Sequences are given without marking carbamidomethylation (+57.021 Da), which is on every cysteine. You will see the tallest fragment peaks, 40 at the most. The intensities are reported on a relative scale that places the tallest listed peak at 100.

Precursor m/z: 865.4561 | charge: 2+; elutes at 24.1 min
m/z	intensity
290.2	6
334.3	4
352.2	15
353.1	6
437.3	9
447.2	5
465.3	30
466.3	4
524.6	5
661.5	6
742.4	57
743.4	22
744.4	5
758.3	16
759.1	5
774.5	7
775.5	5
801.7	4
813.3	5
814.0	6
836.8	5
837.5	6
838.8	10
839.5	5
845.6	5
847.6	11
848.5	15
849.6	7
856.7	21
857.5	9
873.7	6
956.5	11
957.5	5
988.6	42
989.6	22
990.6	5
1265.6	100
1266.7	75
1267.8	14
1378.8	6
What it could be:
  LTHLPVIVDPSHGCGK (confidence 0.90)
Modifications: only the fixed ones
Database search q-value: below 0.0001
Precursor neutral mass: 1728.898 Da
Order taken from the database: L1-T2, P5-V6, P10-K16
Interpreted peaks: y7 = 742.4 | y9 = 956.5 | y12 = 1265.6 | y13 = 1378.8 | y14 2+ = 758.3 | b3 = 352.2 | b4 = 465.3 | b6 = 661.5 | b7 = 774.5 | b8 = 873.7 | b9 = 988.6 | y8-H2O = 839.5 | b3-H2O = 334.3 | b4-H2O = 447.2 | a4 = 437.3 | a8 = 845.6 | parent-H2O 2+ = 856.7 | b4 13C = 466.3 | y7 13C = 743.4 | y9 13C = 957.5 | b9 13C = 989.6 | y12 13C = 1266.7

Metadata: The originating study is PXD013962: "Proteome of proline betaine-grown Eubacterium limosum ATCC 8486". Species sampled: Eubacterium limosum. Enzyme used for proteolysis: trypsin. Source instrument: Orbitrap Fusion. The fragment scans are low resolution (about ±0.5 m/z).